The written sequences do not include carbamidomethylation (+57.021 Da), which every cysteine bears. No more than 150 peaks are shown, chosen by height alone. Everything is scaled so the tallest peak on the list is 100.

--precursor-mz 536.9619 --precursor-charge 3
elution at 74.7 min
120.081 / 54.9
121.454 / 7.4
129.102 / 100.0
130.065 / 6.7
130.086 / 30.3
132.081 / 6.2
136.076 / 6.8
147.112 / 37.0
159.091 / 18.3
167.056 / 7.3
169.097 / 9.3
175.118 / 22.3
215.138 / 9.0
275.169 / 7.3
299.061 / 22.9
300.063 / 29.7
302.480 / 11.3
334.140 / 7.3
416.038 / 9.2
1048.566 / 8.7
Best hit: KGEFVDLFRELGAK (prob. 0.60) / another sequence or form (prob. 0.40)
Neutral mass: 1607.864 Da
Peak assignments:
immonium F	120.081
y1-H2O	129.102
y1-NH3	130.086
y1	147.112
b2-NH3	169.097
y3	275.169
internal-GEF	334.140
y9	1048.566

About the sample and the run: Taxon: Microbacterium sp. Experimental condition: strain: HG3. Proteins were proteolysed with trypsin. Spectra were acquired on Q Exactive HF.